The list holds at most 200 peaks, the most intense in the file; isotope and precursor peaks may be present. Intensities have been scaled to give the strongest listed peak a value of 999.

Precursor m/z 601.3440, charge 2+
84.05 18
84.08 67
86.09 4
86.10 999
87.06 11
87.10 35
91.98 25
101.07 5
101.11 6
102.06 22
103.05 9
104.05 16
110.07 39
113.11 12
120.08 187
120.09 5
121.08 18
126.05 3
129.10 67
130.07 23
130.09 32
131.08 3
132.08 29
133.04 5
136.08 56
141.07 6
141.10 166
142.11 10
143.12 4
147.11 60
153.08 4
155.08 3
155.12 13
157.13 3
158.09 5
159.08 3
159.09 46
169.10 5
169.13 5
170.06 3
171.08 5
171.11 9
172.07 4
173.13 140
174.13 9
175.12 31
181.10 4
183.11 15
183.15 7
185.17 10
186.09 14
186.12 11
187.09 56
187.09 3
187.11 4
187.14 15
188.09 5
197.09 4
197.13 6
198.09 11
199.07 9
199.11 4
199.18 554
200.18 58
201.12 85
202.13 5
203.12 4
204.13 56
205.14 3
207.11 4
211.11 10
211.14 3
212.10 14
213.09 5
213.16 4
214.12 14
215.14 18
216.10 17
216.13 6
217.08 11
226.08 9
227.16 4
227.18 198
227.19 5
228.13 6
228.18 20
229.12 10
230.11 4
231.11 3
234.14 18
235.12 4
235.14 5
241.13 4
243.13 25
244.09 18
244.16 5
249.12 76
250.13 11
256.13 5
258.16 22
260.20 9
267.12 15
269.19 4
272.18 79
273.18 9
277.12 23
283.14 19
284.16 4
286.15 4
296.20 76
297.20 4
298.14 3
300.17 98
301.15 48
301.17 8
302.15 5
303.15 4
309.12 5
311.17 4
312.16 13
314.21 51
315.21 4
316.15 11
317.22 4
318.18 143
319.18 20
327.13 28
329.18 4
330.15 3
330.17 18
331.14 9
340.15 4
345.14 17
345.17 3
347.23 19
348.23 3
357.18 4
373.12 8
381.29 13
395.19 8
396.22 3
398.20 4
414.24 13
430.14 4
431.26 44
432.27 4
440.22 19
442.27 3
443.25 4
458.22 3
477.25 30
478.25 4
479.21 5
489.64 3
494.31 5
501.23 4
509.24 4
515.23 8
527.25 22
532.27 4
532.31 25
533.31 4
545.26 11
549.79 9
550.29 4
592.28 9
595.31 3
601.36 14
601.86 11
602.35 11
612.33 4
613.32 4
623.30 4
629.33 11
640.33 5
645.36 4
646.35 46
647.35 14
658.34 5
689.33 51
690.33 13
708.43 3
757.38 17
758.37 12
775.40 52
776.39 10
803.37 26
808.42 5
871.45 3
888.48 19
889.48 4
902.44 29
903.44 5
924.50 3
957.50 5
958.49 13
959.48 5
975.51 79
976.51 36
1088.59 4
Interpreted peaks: 147.11 = y1, 204.13 = y2, 318.18 = y3, 431.26 = y4, 532.31 = y5, 646.35 = y6, 775.40 = y7, 888.48 = y8, 975.51 = y9, 1088.59 = y10, 227.18 = b2, 314.21 = b3, 129.10 = y1-H2O, 130.09 = y1-NH3, 186.12 = y2-H2O, 187.11 = y2-NH3, 301.15 = y3-NH3, 414.24 = y4-NH3, 629.33 = y6-NH3, 757.38 = y7-H2O, 758.37 = y7-NH3, 871.45 = y8-NH3, 957.50 = y9-H2O, 958.49 = y9-NH3, 296.20 = b3-H2O, 199.18 = a2, 172.07 = internal-NG, 173.13 = internal-LS-CO, 183.11 = internal-LS-H2O, 187.14 = internal-TI-CO, 197.13 = internal-TI-H2O, 198.09 = internal-NT-H2O, 201.12 = internal-LS, 215.14 = internal-TI, 216.10 = internal-NT, 226.08 = internal-EN-H2O, 228.13 = internal-IN, 243.13 = internal-LE, 244.09 = internal-EN, 311.17 = internal-NTI-H2O, 312.16 = internal-SLE-H2O, 327.13 = internal-ENT-H2O, 329.18 = internal-NTI, 330.17 = internal-SLE, 345.14 = internal-ENT, 357.18 = internal-LEN, 443.25 = internal-LSLE, 458.22 = internal-LENT, 84.05 = imm. E-H2O, 84.08 = imm. K-NH3, 86.10 = imm. L/I, 87.06 = imm. N, 101.11 = imm. K, 102.06 = imm. E, 87.10 = imm. L/I iso1, 174.13 = internal-LS-CO iso1, 200.18 = a2 iso1, 202.13 = internal-LS iso1, 205.14 = y2 iso1, 228.18 = b2 iso1, 297.20 = b3-H2O iso1, 302.15 = y3-NH3 iso1, 315.21 = b3 iso1, 319.18 = y3 iso1, 432.27 = y4 iso1, 533.31 = y5 iso1, 647.35 = y6 iso1, 776.39 = y7 iso1, 889.48 = y8 iso1, 959.48 = y9-NH3 iso1, 976.51 = y9 iso1
Possible peptides:
#1 LLSLENTINGK, confident, 99%
Formula: C52H92N14O18
Calculated monoisotopic mass: 1200.6714 Da
Explained intensity: 65%
Backbone bonds with an ion: 10 of 10
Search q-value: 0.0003
Measured neutral mass: 1200.673 Da
Order not fixed by the main ion series: none
Likely also present: LWVNPDC(cam)GLK [z=2] - 260.20 = y2, 300.17 = b2, 317.22 = y3, 477.25 = y4, 592.28 = y5, 689.33 = y6, 803.37 = y7, 902.44 = y8

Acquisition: The sample derives from Vibrio anguillarum. The digest was prepared with trypsin. Peptides were fragmented with HCD and the spectra were recorded on Q Exactive.